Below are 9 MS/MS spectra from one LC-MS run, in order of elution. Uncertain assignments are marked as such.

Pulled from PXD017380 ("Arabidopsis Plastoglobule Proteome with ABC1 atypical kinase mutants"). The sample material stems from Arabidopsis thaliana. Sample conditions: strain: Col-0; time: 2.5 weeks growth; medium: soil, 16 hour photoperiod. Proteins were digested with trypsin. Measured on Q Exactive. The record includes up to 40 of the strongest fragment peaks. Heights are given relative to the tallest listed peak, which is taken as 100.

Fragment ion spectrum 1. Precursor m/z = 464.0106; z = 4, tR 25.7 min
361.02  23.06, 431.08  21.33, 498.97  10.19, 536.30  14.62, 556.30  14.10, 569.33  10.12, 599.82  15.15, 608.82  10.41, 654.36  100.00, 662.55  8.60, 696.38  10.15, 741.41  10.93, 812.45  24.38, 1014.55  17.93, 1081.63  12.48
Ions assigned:
556.30: y4
741.41: y5
812.45: y6
1081.63: y9
654.36: y11²⁺
536.30: y14³⁺
569.33: y15³⁺
Best match: FVNGKPEGIVAK[+57.0215]HIMR - 0.35; alternatively something else - 0.65

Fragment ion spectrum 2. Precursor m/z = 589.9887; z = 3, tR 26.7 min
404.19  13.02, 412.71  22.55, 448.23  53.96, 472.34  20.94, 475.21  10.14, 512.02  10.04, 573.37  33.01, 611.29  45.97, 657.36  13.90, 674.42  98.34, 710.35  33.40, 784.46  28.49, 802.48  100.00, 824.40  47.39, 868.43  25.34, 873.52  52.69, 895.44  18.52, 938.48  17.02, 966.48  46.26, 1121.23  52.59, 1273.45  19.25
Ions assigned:
573.37: y5
674.42: y6
802.48: y7
873.52: y8
611.29: b6
710.35: b7
824.40: b8
895.44: b9
448.23: b9²⁺
966.48: b10
784.46: y7-H2O
404.19: b8-NH3²⁺
938.48: a10
Best match: GGRPENVNAAQTTLLAR - 0.90

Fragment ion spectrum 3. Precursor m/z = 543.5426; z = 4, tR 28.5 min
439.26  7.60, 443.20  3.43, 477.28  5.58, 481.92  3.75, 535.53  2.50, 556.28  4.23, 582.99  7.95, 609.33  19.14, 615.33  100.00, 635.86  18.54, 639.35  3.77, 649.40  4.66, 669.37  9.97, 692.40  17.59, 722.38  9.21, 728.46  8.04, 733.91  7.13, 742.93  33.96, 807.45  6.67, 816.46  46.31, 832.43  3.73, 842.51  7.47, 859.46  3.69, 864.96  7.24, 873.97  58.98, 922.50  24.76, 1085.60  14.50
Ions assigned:
728.46: y7
842.51: y8
1085.60: y10
635.86: y11²⁺
692.40: y12²⁺
742.93: y13²⁺
816.46: y14²⁺
873.97: y15²⁺
582.99: y15³⁺
922.50: y16²⁺
615.33: y16³⁺
477.28: y9-NH3²⁺
733.91: y13-H2O²⁺
807.45: y14-H2O²⁺
864.96: y15-H2O²⁺
Best match: GQAAPDFTLK[+57.0215]DQNGKPVSLK - 0.40; alternatively something else - 0.60

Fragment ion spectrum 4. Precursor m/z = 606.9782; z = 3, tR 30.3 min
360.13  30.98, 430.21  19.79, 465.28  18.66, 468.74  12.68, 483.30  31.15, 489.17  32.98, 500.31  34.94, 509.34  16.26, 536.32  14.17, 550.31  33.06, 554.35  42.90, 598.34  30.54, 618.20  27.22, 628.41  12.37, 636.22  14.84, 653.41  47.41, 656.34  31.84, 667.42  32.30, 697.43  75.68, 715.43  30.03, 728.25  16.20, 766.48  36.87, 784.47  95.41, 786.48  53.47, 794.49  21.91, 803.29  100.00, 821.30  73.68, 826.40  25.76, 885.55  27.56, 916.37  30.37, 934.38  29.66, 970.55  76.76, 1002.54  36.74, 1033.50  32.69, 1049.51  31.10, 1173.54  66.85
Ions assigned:
500.31: y5
628.41: y6
715.43: y7
786.48: y8
885.55: y9
636.22: b5
821.30: b7
934.38: b8
697.43: y7-H2O
360.13: b3-H2O
489.17: b4-H2O
618.20: b5-H2O
803.29: b7-H2O
916.37: b8-H2O
Best match: ETM[+15.9949]EEQGLVASKPVAIT - 0.90

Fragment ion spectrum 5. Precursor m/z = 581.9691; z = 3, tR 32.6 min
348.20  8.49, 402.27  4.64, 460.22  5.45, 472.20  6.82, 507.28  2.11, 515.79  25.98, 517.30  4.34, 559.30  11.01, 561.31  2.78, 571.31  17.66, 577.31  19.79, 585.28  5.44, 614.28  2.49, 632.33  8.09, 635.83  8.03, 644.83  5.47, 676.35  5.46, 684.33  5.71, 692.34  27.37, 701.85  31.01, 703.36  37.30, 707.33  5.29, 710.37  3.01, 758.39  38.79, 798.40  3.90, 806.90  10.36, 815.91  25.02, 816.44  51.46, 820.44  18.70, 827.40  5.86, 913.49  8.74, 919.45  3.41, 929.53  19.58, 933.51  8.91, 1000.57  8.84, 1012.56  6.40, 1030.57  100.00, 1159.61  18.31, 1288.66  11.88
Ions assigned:
577.31: y4
692.34: y5
820.44: y6
933.51: y7
1030.57: y8
515.79: y8²⁺
1159.61: y9
1288.66: y10
644.83: y10²⁺
701.85: y11²⁺
758.39: y12²⁺
815.91: y13²⁺
585.28: b5
559.30: y4-H2O
1012.56: y8-H2O
507.28: y8-NH3²⁺
571.31: y9-H2O²⁺
635.83: y10-H2O²⁺
806.90: y13-H2O²⁺
472.20: int(DLNE)
Best match: LDLNEEPLKDW[+15.9949]VTR - 0.70; alternatively something else - 0.30

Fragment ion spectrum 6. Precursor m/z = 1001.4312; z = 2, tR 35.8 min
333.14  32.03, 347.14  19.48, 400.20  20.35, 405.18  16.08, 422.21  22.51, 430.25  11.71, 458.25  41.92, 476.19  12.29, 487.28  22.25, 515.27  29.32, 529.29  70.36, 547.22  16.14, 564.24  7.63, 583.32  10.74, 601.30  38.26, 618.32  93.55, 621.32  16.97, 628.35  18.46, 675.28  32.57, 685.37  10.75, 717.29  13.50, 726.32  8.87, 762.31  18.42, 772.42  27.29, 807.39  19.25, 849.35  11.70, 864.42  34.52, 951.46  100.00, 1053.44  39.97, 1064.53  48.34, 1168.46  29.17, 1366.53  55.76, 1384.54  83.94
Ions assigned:
422.21: y4
618.32: y6
547.22: b5
675.28: b6
762.31: b7
849.35: b8
1053.44: b10
1168.46: b11
1384.54: b13
405.18: y4-NH3
601.30: y6-NH3
1366.53: b13-H2O
Best match: AQEAM[+15.9949]QSSGFDSEPVFNAA - 0.90

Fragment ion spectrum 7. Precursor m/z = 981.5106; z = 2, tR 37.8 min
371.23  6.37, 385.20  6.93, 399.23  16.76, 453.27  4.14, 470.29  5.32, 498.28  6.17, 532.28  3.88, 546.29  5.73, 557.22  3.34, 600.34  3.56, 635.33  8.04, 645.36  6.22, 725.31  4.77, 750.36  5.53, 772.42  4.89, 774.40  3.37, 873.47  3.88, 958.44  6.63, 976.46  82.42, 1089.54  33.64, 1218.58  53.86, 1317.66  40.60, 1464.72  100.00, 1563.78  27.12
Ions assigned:
635.33: y6
750.36: y7
976.46: y9
1089.54: y10
1218.58: y11
1317.66: y12
1464.72: y13
1563.78: y14
399.23: b4
498.28: b5
645.36: b6
873.47: b8
958.44: y9-H2O
557.22: int(PEDNT)
Best match: LGEVVFVELPEDNTSVSK - 0.90

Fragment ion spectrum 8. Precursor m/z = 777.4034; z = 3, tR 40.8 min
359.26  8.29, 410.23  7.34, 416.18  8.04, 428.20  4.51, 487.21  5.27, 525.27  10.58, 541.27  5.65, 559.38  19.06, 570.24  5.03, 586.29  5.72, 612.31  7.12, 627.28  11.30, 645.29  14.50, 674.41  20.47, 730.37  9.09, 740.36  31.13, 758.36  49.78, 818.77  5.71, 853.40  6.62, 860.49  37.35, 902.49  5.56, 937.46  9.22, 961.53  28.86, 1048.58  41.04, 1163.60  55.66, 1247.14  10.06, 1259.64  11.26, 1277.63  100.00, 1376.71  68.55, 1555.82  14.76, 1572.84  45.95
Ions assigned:
359.26: y3
559.38: y5
674.41: y6
860.49: y7
961.53: y8
1048.58: y9
1163.60: y10
1277.63: y11
1376.71: y12
1572.84: y14
416.18: b4
487.21: b5
645.29: b7
758.36: b8
1259.64: y11-H2O
1555.82: y14-NH3
570.24: b6-H2O
627.28: b7-H2O
740.36: b8-H2O
937.46: b10-NH3
730.37: a8
525.27: int(PVVND)
Best match: AQDTATGIPVVNDSTWDSLVLK - 0.99

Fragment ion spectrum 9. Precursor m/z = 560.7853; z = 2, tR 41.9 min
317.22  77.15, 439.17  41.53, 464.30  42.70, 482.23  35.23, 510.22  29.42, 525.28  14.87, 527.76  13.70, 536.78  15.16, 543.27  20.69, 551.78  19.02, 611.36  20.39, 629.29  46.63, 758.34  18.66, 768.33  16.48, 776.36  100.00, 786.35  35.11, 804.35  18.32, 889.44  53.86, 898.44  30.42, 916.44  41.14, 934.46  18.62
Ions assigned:
317.22: y3
611.36: y5
934.46: y8
439.17: b4
510.22: b5
804.35: b7
916.44: y8-H2O
786.35: b7-H2O
776.36: a7
551.78: parent-H2O²⁺
Best match: SVLDAFFLGK + an aluminium ion in place of three protons (+23.958 Da) (site open) - 0.40; alternatively something else - 0.60